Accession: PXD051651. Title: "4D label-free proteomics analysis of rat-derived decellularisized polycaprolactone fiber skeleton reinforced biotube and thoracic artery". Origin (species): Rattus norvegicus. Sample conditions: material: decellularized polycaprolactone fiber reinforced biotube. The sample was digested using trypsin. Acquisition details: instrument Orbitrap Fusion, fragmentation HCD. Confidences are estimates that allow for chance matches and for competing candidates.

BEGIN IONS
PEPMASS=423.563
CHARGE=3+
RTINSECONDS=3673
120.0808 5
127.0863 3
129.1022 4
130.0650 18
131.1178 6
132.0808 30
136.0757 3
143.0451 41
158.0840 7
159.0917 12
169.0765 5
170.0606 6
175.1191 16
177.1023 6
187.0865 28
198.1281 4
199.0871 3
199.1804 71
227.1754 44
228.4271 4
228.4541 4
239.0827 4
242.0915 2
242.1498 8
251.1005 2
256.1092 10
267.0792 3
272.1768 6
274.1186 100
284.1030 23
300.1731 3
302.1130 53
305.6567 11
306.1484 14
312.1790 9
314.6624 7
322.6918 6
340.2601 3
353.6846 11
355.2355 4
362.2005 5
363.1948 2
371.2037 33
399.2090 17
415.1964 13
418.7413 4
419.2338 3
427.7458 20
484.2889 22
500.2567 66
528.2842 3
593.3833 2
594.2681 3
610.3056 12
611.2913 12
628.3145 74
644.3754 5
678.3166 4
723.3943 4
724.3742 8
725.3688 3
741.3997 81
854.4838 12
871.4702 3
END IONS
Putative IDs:
  DWLLLQTSHR, 99%
Mods: none
Monoisotopic mass: 1267.6673 Da
Share of listed intensity explained: 77%
Cleavages seen: 8 of 9
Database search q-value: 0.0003
Protein's organism: Rattus norvegicus
Measured neutral mass: 1267.667 Da
Stretches of unproven order: D1-W2
Peak annotations: 159.0917 (immonium W) | 175.1191 (y1) | 199.1804 (int(LL-CO)) | 227.1754 (int(LL)) | 242.1498 (int(LQ)) | 272.1768 (int(WL-CO)) | 274.1186 (a2) | 284.1030 (b2-H2O) | 300.1731 (int(WL)) | 302.1130 (b2) | 305.6567 (y5-H2O++) | 306.1484 (y5-NH3++) | 312.1790 (y2) | 314.6624 (y5++) | 340.2601 (int(LLL)) | 355.2355 (int(LLQ)) | 362.2005 (y6-H2O++) | 371.2037 (y6++) | 399.2090 (y3) | 415.1964 (b3) | 418.7413 (y7-H2O++) | 419.2338 (y7-NH3++) | 427.7458 (y7++) | 484.2889 (y8++) | 500.2567 (y4) | 528.2842 (b4) | 610.3056 (y5-H2O) | 611.2913 (y5-NH3) | 628.3145 (y5) | 723.3943 (y6-H2O) | 724.3742 (y6-NH3) | 741.3997 (y6) | 854.4838 (y7)